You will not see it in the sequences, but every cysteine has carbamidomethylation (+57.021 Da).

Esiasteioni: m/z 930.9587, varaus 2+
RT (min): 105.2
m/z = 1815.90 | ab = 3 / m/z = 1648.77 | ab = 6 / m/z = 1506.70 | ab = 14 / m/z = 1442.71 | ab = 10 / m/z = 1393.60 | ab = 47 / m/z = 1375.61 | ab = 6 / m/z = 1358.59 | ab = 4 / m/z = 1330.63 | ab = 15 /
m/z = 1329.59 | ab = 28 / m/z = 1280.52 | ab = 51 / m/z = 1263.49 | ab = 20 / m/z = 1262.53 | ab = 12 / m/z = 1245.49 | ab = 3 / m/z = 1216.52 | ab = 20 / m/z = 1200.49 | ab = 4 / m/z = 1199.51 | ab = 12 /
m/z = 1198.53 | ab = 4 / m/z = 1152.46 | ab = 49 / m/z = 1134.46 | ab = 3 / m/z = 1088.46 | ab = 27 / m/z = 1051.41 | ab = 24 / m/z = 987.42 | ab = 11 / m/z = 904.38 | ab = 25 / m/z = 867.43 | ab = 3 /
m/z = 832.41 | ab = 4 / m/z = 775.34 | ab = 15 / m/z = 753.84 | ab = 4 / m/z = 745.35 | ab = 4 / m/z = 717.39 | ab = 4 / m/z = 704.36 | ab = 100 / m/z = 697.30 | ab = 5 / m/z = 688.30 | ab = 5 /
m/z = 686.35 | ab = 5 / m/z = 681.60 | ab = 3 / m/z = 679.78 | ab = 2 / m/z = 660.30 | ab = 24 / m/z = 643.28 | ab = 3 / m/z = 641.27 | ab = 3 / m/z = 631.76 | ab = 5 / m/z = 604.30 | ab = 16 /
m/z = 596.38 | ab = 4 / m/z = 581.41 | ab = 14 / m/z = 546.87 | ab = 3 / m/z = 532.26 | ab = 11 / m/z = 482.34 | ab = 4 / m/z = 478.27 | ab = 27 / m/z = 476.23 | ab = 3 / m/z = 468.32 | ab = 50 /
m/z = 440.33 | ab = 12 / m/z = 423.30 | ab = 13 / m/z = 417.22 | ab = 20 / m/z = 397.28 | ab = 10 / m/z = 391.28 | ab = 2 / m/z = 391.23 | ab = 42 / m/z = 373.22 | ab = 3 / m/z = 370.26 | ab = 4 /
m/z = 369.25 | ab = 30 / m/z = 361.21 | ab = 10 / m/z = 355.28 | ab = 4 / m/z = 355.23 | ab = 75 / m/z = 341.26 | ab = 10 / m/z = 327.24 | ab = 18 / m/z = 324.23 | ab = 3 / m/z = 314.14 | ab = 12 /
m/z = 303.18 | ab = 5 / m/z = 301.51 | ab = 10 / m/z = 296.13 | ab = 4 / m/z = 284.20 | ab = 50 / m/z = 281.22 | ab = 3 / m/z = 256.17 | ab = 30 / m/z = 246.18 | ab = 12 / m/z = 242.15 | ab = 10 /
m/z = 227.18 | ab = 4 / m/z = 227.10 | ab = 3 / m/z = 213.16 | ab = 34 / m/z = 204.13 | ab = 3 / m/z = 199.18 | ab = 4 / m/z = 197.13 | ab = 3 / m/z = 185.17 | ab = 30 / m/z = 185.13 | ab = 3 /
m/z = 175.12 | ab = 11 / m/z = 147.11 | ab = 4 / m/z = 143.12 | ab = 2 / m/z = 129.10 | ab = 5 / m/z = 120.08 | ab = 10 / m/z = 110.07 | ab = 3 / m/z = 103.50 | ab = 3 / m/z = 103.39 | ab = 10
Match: VIAALLQTM[Oxidation]EDQDNQR
How sure: 99%
PTMs: oxidation on M9
Elemental formula: C76H129N23O29S
Explained intensity: 63%
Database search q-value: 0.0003
Precursor neutral mass: 1859.903 Da
Order taken from the database: V1-I2
Fragment ions:
y_1: 175.12
int IA: 185.13
a_2: 185.17
int LL-CO: 199.18
b_2: 213.16
int LL: 227.18
int LQ: 242.15
int IAA: 256.17
b_3: 284.20
y_2: 303.18
a_4: 327.24
b_4: 355.23
int IAAL: 369.25
y_3: 417.22
a_5: 440.33
b_5: 468.32
y_4: 532.26
b_6: 581.41
y_10-H2O++: 631.76
y_5-NH3: 643.28
y_5: 660.30
y_11-H2O++: 688.30
y_11++: 697.30
y_12++: 753.84
y_6: 775.34
y_7: 904.38
y_8-CH4SO: 987.42
y_8: 1051.41
y_9-CH4SO: 1088.46
y_9-H2O: 1134.46
y_9: 1152.46
y_10-CH4SO: 1216.52
y_10-H2O: 1262.53
y_10-NH3: 1263.49
y_10: 1280.52
y_11-H2O: 1375.61
y_11: 1393.60
y_12: 1506.70
y_14: 1648.77

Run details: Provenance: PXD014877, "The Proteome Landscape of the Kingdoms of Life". Sample details: organism: Gallus gallus; fraction: high-pH fraction 7. The protease here was trypsin. The peptide ions were fragmented by HCD; the mass spectrometer was Q Exactive.